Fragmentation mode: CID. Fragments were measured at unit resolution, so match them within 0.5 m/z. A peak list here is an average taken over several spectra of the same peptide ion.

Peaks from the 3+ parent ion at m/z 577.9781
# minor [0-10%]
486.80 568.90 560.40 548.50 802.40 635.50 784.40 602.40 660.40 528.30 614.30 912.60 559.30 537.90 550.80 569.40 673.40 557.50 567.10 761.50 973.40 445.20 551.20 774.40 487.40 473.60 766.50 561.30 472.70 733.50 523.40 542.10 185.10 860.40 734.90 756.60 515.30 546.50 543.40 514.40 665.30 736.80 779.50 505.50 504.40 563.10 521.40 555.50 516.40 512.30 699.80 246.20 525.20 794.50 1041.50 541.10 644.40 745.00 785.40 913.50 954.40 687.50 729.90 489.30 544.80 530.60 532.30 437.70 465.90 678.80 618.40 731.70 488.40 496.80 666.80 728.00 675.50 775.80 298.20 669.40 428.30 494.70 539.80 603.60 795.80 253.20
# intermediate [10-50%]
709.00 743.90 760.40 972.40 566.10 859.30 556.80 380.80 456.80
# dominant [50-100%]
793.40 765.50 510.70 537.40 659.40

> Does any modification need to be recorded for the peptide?
Yes, this peptide has oxidation on M4.

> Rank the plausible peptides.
{"ALIM[Oxidation]DLEGLTGDQIVK": 0.99}

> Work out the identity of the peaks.
185.10 [b2+] | 246.20 [y2+] | 298.20 [b3+] | 380.80 [y7++] | 445.20 [b4+] | 456.80 [y9-H2O++] | 486.80 [b9++] | 487.40 [y4+] | 537.40 [b10++] | 556.80 [b11-H2O++] | 560.40 [b5+] | 561.30 [b5+ 13C] | 566.10 [b11++] | 602.40 [y5+] | 603.60 [y5+ 13C] | 635.50 [y12-H2O++] | 659.40 [y6+] | 660.40 [y6+ 13C] | 673.40 [b6+] | 709.00 [y13-H2O++] | 743.90 [b14++] | 760.40 [y7+] | 761.50 [y7+ 13C] | 765.50 [y14-H2O++] | 784.40 [b7-H2O+ or b15-H2O++] | 793.40 [b15++] | 802.40 [b7+] | 859.30 [b8+] | 860.40 [b8+ 13C] | 972.40 [b9+] | 973.40 [b9+ 13C]

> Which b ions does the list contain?
b2, b3, b4, b5, b6, b7, b8, b9, b10, b11, b14 and b15.

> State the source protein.
Phosphoglycerate mutase (gpm1, P36623), residues 169 to 184.

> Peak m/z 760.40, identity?
The ion at m/z 760.40 is y7+, corresponding to the last 7 residues (TGDQIVK), charge 1+.